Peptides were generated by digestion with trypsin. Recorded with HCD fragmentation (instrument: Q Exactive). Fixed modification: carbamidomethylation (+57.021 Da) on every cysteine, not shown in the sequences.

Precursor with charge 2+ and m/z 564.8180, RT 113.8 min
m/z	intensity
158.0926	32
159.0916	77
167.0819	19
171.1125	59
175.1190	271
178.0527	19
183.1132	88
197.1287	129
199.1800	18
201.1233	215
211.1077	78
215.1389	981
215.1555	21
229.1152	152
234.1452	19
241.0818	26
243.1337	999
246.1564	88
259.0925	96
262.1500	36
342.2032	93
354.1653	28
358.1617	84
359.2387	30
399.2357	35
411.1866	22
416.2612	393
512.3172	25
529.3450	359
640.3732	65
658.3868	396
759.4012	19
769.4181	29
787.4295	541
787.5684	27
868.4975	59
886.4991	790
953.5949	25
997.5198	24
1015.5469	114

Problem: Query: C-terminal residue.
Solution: The residue is arginine (R).

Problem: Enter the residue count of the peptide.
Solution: It contains 10 residues.

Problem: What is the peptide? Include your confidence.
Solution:
* LEVEELGLAR	99%

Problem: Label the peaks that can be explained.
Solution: 158.0926 = y1-NH3 | 171.1125 = int(LG) | 175.1190 = y1 | 215.1389 = a2 | 241.0818 = int(EE-H2O) | 243.1337 = b2 | 246.1564 = y2 | 259.0925 = int(EE) | 342.2032 = b3 | 358.1617 = int(EVE) | 359.2387 = y3 | 399.2357 = y4-NH3 | 416.2612 = y4 | 512.3172 = y5-NH3 | 529.3450 = y5 | 640.3732 = y6-H2O | 658.3868 = y6 | 769.4181 = y7-H2O | 787.4295 = y7 | 886.4991 = y8 | 1015.5469 = y9